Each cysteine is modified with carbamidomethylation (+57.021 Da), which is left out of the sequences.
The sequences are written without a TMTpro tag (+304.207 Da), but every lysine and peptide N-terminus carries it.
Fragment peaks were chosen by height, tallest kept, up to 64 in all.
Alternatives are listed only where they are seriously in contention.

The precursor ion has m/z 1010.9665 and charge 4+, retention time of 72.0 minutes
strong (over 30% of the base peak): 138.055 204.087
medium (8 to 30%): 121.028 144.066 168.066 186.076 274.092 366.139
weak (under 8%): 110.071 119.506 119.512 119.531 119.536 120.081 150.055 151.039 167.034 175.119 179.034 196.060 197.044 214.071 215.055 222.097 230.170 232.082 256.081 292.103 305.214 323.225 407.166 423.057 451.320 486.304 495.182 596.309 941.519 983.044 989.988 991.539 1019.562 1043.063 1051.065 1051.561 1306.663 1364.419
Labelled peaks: none
Assignment: no confident match

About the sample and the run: Taxonomy: Homo sapiens. Sample details: material: aortic valve leaflet; extract: guanidine HCl extract, glycopeptide enriched (HILIC-Z); multiplexed groups: control valve, noncalcified and calcified regions of diseased valve, pooled reference. The sample was digested using trypsin. Setup: Orbitrap Ascend, HCD.